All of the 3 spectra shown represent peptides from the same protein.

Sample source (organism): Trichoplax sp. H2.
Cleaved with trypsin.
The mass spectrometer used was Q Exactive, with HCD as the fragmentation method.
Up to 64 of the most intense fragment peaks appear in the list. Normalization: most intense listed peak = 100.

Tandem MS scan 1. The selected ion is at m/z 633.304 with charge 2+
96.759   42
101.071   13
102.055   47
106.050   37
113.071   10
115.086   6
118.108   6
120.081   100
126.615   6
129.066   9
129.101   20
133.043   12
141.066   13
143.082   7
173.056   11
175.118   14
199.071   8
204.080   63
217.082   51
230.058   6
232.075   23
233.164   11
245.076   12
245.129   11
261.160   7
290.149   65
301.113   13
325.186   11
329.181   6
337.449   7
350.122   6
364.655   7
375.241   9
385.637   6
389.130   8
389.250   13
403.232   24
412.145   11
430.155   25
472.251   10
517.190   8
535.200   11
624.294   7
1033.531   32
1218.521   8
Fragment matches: 106.050 (y1 +S); 350.122 (y3 +DE); 535.200 (y6 +GAG); 143.082 (b2 +AA); 290.149 (b3 +F); 403.232 (b4 +L); 217.082 (y2-H2O); 389.130 (y4-H2O); 517.190 (y6-H2O); 115.086 (a2); 375.241 (a4); 624.294 (precursor-H2O 2+); 301.113 (int(GAGD)); 329.181 (int(LQS)); 101.071 (imm Q); 102.055 (imm E); 120.081 (imm F)
Sequences that fit:
  AAFLQSLGAGDES 0.99

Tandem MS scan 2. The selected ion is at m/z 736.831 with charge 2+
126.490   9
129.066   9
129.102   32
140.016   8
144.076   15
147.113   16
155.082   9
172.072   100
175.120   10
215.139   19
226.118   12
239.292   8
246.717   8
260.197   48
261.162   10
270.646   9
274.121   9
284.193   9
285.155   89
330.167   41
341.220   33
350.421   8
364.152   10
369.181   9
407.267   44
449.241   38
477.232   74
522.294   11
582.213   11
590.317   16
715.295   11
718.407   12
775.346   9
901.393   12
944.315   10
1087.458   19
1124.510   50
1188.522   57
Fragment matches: 147.113 (y1 +K); 715.295 (y5); 901.393 (y7 +SV); 1087.458 (y9 +AD); 172.072 (b2 +NG); 285.155 (b3 +I); 129.102 (y1-H2O); 1124.510 (y10-CH4SO); 369.181 (b4-NH3); 144.076 (a2)
Sequences that fit:
  NGITADSVEEM[Oxidation]YK 0.99

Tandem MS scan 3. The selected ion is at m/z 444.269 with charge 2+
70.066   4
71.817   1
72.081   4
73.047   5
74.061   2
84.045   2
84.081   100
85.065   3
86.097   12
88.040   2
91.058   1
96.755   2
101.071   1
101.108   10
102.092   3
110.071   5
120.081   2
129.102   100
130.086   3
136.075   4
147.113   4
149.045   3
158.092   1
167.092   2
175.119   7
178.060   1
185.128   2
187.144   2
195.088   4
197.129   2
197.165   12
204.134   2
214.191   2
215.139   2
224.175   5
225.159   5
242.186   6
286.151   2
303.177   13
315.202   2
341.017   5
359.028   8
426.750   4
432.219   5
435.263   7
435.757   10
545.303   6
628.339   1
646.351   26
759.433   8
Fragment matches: 175.119 (y1 +R); 303.177 (y2 +Q); 432.219 (y3 +E); 545.303 (y4 +L); 646.351 (y5 +T); 759.433 (y6 +L); 242.186 (b2 +KL); 158.092 (y1-NH3); 286.151 (y2-NH3); 628.339 (y5-H2O); 224.175 (b2-H2O); 225.159 (b2-NH3); 101.108 (a1); 214.191 (a2); 435.263 (precursor-H2O 2+); 435.757 (precursor-NH3 2+); 74.061 (imm T); 84.045 (imm E-H2O); 84.081 (imm K-NH3); 86.097 (imm L/I); 101.071 (imm Q)
Sequences that fit:
  KLTLEQR 0.99

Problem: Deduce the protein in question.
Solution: Large ribosomal subunit protein uL18 (TRIADDRAFT_37180, B3RNF8, Trichoplax adhaerens).

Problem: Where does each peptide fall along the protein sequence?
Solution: NGITADSVEEMYK (229-241), KLTLEQR (270-276), AAFLQSLGAGDES (285-297).

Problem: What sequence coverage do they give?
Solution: Of the 297 residues in the protein, the peptides cover 33, or 11%.